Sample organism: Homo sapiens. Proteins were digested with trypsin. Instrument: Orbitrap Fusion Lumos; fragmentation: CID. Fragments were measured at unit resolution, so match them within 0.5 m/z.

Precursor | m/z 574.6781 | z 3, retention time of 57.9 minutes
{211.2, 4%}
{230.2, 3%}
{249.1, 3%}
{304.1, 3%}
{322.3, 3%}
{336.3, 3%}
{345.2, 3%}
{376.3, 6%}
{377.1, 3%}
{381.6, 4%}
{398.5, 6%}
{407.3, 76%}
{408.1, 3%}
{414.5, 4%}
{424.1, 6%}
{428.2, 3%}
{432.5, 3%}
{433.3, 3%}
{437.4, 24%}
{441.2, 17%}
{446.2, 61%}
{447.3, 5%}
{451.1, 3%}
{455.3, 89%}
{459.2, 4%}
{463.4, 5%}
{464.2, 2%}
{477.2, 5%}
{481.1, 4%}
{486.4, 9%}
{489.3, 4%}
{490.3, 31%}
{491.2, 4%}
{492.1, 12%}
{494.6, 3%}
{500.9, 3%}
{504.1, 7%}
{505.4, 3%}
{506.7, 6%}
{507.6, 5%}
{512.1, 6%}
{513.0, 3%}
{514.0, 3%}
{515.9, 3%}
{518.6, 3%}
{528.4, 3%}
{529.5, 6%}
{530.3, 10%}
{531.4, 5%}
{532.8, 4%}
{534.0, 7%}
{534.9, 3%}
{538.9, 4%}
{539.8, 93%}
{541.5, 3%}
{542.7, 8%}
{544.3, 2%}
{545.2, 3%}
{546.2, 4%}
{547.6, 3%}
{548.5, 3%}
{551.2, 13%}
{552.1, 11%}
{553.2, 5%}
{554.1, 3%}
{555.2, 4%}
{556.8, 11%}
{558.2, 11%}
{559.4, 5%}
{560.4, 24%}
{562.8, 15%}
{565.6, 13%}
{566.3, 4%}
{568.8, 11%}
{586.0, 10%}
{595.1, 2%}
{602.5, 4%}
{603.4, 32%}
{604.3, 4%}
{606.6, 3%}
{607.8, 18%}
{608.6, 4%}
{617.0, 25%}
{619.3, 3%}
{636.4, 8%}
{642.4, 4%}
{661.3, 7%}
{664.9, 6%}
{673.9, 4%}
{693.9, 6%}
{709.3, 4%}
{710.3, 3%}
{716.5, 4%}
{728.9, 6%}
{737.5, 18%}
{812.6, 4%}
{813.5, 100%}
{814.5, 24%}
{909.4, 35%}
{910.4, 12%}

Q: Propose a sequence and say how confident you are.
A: FTSDTK[TMT6plex]PIINK[TMT6plex], probability 99%

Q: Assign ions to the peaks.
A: 249.1 b(2) | 376.3 y(1) | 407.3 y(5)^2+ | 446.2 b(6)-H2O^2+ | 451.1 b(4) | 455.3 b(6)^2+ | 490.3 y(2) | 491.2 y(2) iso1 | 492.1 y(9)^3+ | 551.2 b(8)-H2O^2+ | 560.4 b(8)^2+ | 568.8 prec-H2O^3+ | 586.0 y(6)^2+ | 603.4 y(3) | 604.3 y(3) iso1 | 607.8 b(9)-H2O^2+ | 617.0 b(9)^2+ | 716.5 y(4) | 737.5 y(9)^2+ | 813.5 y(5) | 814.5 y(5) iso1 | 909.4 b(6) | 910.4 b(6) iso1

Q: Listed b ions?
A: b2, b4, b6, b8 and b9.

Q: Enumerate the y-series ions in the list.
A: y1, y2, y3, y4, y5, y6 and y9.

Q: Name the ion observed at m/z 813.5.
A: mz=813.5; ion=y(5); description=the last 5 residues (PIINK), charge 1+